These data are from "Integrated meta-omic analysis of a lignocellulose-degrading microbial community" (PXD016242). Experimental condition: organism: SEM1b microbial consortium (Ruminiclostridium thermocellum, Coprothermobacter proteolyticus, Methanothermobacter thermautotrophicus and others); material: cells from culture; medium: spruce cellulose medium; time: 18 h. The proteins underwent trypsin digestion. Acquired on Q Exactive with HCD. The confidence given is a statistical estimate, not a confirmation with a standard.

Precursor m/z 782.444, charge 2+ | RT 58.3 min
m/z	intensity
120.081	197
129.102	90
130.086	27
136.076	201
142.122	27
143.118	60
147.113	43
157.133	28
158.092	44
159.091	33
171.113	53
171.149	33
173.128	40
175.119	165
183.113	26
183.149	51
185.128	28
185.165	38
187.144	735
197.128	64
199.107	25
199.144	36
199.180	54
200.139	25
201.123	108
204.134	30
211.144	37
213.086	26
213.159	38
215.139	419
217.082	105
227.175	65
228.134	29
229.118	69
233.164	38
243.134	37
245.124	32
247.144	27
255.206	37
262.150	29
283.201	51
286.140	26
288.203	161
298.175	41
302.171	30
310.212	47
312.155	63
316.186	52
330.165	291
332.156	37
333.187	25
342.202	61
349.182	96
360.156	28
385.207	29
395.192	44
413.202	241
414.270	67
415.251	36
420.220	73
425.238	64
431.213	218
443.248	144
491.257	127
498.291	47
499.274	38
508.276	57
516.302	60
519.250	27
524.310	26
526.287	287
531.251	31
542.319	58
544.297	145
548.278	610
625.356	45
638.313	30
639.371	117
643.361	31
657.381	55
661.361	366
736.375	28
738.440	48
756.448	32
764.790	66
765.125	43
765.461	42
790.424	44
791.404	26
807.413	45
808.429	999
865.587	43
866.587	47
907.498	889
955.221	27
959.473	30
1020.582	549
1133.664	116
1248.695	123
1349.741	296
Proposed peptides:
  TITDLLVFIGAASSR, 99%
Mods: none; Theoretical neutral mass: 1562.8668 Da; Backbone bonds with an ion: 13 of 14; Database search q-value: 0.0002; Species: Coprothermobacter proteolyticus; Neutral mass: 1562.873 Da; Residues whose order the peaks leave open: T1-I2
Matched peaks: 175.119 y1 +R | 262.150 y2 +S | 349.182 y3 +S | 420.220 y4 +A | 491.257 y5 +A | 548.278 y6 +G | 661.361 y7 +I | 808.429 y8 +F | 907.498 y9 +V | 1020.582 y10 +L | 1133.664 y11 +L | 1248.695 y12 +D | 1349.741 y13 +T | 215.139 b2 +TI | 316.186 b3 +T | 431.213 b4 +D | 544.297 b5 +L | 657.381 b6 +L | 756.448 b7 +V | 158.092 y1-NH3 | 245.124 y2-NH3 | 332.156 y3-NH3 | 531.251 y6-NH3 | 790.424 y8-H2O | 791.404 y8-NH3 | 197.128 b2-H2O | 298.175 b3-H2O | 413.202 b4-H2O | 526.287 b5-H2O | 639.371 b6-H2O | 738.440 b7-H2O | 187.144 a2 | 516.302 a5 | 143.118 int(IG-CO) | 171.113 int(IG) | 185.165 int(LV-CO) | 199.180 int(LL-CO) | 201.123 int(DL-CO) | 213.159 int(LV) | 217.082 int(TD) | 227.175 int(LL) | 229.118 int(DL) | 247.144 int(VF) | 312.155 int(ITD-H2O) | 330.165 int(ITD) | 342.202 int(DLL) | 443.248 int(ITDL) | 120.081 Imm-F